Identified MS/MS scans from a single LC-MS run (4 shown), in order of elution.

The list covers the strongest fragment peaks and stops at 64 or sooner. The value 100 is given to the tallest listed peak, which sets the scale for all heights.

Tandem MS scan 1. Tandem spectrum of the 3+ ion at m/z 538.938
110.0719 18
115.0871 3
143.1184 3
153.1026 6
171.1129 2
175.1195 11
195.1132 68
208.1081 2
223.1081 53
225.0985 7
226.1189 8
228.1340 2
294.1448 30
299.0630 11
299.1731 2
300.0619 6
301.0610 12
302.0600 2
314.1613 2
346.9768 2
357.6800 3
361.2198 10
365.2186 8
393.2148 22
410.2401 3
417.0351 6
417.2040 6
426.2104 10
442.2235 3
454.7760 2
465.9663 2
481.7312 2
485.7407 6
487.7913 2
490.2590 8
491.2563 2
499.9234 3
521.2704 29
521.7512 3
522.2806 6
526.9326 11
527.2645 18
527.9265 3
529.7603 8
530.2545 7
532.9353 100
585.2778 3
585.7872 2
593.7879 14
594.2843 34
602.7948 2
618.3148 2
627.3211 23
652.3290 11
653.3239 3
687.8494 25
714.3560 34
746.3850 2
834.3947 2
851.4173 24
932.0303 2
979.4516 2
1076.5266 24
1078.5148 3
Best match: [Acetyl]-TPAVQPQHSHESVR
Match confidence: 0.99
Peak assignments:
mz,ion
110.0719,imm(H)
143.1184,internal AV-CO
171.1129,internal AV
175.1195,y1
223.1081,b2-H2O
225.0985,internal HS
226.1189,internal QP
228.1340,internal VQ
294.1448,b3-H2O
299.1731,internal AVQ
314.1613,y5(2+)
357.6800,y6(2+)
361.2198,y3
393.2148,b4-H2O
417.2040,y7-H2O(2+)
426.2104,y7(2+)
442.2235,b8-H2O(2+)
481.7312,y8-NH3(2+)
485.7407,b9-H2O(2+)
490.2590,y4
521.2704,b5-H2O
529.7603,y9-H2O(2+)
530.2545,y9-NH3(2+)
532.9353,precursor-H2O(3+)
593.7879,y10-H2O(2+)
594.2843,y10-NH3(2+)
602.7948,y10(2+)
627.3211,y5
652.3290,y11(2+)
687.8494,y12(2+)
714.3560,y6
746.3850,b7-H2O
834.3947,y7-NH3
851.4173,y7
1076.5266,y9

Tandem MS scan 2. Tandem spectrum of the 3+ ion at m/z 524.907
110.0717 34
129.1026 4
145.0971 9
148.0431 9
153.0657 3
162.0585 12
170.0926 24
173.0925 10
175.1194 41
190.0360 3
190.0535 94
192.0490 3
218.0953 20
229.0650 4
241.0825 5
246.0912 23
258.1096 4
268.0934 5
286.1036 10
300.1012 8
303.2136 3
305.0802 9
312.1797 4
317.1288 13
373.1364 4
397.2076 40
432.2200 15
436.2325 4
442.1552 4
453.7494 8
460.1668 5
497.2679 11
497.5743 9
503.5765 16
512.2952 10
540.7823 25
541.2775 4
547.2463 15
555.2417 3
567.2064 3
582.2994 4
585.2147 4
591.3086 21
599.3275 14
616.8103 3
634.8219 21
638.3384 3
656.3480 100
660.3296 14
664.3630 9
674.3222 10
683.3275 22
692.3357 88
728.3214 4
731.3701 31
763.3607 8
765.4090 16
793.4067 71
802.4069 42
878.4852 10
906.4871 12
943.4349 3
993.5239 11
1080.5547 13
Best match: [Acetyl]-M[Oxidation]DSTSSLHGSSLHR
Match confidence: 0.99
Peak assignments:
mz,ion
110.0717,imm(H)
162.0585,a1
175.1194,y1
190.0535,b1
241.0825,b2-CH4SO
305.0802,b2
312.1797,y2
397.2076,y7(2+)
453.7494,y8(2+)
497.2679,y9(2+)
503.5765,precursor-CH4SO(3+)
512.2952,y4
540.7823,y10(2+)
582.2994,y5-NH3
591.3086,y11(2+)
599.3275,y5
634.8219,y12(2+)
638.3384,y6-H2O
656.3480,y6
683.3275,y13-H2O(2+)
692.3357,y13(2+)
793.4067,y7
906.4871,y8
993.5239,y9
1080.5547,y10

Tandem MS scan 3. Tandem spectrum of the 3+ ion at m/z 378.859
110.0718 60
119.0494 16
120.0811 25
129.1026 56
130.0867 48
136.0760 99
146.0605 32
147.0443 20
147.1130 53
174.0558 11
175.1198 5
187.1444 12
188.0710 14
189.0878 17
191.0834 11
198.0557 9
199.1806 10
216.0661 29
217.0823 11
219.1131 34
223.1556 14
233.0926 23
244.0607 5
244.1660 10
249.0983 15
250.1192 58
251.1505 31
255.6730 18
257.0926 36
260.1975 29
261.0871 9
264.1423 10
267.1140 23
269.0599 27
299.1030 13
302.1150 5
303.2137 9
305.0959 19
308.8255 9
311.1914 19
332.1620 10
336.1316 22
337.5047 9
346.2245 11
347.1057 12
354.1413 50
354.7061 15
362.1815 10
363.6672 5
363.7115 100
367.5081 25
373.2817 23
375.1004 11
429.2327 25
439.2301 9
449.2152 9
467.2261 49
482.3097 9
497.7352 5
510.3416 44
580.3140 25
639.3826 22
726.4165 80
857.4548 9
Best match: NYMSEHLLK
Match confidence: 0.99
Peak assignments:
mz,ion
110.0718,imm(H)
129.1026,y1-H2O
130.0867,y1-NH3
136.0760,imm(Y)
147.1130,y1
187.1444,y3(2+)
189.0878,internal SE-CO
217.0823,internal SE
223.1556,internal HL-CO
250.1192,a2
251.1505,internal HL
255.6730,y4(2+)
260.1975,y2
261.0871,b2-NH3
311.1914,y5-H2O(2+)
336.1316,internal SEH-H2O
354.1413,internal SEH
354.7061,y6-H2O(2+)
363.7115,y6(2+)
373.2817,y3
429.2327,y7(2+)
467.2261,internal SEHL
510.3416,y4
639.3826,y5
726.4165,y6
857.4548,y7

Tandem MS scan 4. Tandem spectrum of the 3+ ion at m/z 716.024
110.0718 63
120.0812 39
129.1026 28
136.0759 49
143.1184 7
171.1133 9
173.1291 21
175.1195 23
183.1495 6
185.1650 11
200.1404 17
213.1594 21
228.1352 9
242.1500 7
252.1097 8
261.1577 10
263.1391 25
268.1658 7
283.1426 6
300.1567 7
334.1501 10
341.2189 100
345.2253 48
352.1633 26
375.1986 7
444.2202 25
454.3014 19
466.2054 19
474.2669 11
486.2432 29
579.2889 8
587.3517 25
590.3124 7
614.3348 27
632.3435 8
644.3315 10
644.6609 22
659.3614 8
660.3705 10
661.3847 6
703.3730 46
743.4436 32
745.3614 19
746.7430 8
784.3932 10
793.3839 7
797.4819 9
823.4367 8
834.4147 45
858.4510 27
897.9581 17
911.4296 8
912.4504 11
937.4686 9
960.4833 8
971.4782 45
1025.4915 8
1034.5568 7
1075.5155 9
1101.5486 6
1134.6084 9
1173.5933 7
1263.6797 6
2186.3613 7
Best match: DVHNIYGLYVHMATADGLR picked at isotope +1
Match confidence: 0.90
Peak assignments:
mz,ion
110.0718,imm(H)
136.0759,imm(Y)
175.1195,y1
334.1501,b3-H2O
345.2253,y3
352.1633,b3
466.2054,b4
486.2432,y9(2+)
579.2889,b5
614.3348,y6-H2O
632.3435,y6
703.3730,y7
834.4147,y8
912.4504,b8
971.4782,y9
1075.5155,b9

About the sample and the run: Organism(s): Homo sapiens. Enzyme: trypsin. The method of fragmentation was HCD.